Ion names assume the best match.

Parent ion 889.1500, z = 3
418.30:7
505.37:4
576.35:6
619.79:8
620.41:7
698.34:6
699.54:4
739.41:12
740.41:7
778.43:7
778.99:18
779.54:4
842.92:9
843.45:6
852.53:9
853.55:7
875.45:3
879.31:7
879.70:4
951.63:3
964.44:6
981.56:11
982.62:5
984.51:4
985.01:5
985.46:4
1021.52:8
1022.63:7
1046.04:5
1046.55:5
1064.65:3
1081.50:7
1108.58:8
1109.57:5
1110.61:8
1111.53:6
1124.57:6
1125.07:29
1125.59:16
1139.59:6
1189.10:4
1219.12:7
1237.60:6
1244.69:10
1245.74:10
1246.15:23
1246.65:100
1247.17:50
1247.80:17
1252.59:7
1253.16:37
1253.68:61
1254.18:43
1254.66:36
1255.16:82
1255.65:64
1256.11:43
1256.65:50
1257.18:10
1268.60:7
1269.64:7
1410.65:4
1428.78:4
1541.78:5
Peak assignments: b1 at 418.30; b2 at 505.37; b3 at 576.35; y11²⁺ at 619.79; y6 at 698.34; b4 at 739.41; b4+i at 740.41; y14²⁺ at 778.43; y15²⁺ at 842.92; b5 at 852.53; b6 at 981.56; b6+i at 982.62; b15²⁺ at 984.51; y9-NH3 at 1021.52; y10-NH3 at 1108.58; y10-NH3+i at 1109.57; b7 at 1110.61; b7+i at 1111.53; y20²⁺ at 1125.07; y10 at 1125.59; b20²⁺ at 1246.65
Likeliest peptide: [+304.2071]-LSAYIEESTEISPSRPVLVDR
Reliability: 0.90
Modifications: a TMTpro tag on the N-terminus; Molecular formula: C111[13C]7H194N28[15N]2O39; Monoisotopic mass: 2664.4295 Da; Mass error: -0.5 ppm; Backbone bonds with an ion: 11 of 20; From protein: Carbamoyl phosphate synthase large chain (carB, A0A291Q485); Residues: 737-757; Species: Streptomyces formicae; Precursor neutral mass: 2664.428 Da; Stretches of unproven order: S8-E10, S12-R15, P16-D20

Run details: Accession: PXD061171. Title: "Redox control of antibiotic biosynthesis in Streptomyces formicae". The sample was taken from Streptomyces formicae. Sample conditions: material: whole-cell biomass; medium: SFM agar; time: 5 days growth. Protease used: trypsin. The mass spectrometer used was Orbitrap Eclipse, with CID as the fragmentation method. Fragments were measured at unit resolution, so match them within 0.5 m/z.